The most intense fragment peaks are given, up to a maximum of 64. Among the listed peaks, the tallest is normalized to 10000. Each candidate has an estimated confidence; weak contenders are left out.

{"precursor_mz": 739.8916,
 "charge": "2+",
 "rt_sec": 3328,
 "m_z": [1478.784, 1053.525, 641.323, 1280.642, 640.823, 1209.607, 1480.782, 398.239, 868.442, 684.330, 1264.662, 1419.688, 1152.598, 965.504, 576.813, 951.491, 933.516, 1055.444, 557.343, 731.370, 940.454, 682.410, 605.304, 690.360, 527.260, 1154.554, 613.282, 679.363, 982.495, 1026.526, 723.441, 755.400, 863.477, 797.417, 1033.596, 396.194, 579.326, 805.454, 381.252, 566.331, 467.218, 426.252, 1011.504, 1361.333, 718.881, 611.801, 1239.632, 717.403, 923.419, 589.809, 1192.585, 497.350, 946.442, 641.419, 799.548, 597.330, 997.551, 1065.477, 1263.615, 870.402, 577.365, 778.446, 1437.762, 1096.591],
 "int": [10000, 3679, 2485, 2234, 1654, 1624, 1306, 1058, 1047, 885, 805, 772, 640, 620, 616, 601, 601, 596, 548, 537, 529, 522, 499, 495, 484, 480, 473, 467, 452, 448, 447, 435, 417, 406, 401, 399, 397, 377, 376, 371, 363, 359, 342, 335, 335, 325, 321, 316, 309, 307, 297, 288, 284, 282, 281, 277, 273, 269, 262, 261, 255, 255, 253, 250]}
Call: none found

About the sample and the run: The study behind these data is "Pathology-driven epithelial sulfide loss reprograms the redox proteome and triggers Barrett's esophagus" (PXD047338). The specimen is from Homo sapiens. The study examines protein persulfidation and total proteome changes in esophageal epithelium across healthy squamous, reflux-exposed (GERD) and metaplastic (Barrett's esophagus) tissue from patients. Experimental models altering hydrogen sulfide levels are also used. Conditions of this sample: material: esophageal biopsy. Protease for the digest: trypsin. Spectrometer: timsTOF Pro 2.